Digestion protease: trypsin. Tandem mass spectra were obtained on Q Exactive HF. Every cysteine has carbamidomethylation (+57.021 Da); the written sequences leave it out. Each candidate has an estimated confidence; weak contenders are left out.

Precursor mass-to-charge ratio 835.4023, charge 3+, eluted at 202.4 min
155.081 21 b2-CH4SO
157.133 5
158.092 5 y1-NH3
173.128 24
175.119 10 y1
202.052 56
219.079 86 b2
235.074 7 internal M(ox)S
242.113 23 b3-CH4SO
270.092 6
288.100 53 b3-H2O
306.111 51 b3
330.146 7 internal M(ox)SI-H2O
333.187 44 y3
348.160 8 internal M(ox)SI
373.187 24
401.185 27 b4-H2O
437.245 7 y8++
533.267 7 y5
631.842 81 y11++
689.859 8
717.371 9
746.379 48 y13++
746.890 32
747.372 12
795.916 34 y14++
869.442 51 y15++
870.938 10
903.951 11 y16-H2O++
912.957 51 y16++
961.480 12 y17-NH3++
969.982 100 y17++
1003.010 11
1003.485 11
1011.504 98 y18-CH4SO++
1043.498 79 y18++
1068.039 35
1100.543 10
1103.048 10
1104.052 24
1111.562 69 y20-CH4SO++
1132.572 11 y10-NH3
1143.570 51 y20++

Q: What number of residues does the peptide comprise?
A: Residue count: 22.

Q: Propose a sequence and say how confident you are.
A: AM(ox)SIM(ox)NSFVNDIFERIAAEASR - firm

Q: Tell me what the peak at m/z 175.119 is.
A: The peak at m/z 175.119 is the ion y1, which here means the last residue (R), charge 1+.

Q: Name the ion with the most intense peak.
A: The m/z 969.982 peak is y17++, meaning the last 17 residues (NSFVNDIFERIAAEASR), charge 2+.

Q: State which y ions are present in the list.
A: y1, y3, y5, y8, y11, y13, y14, y15, y16, y17, y18 and y20.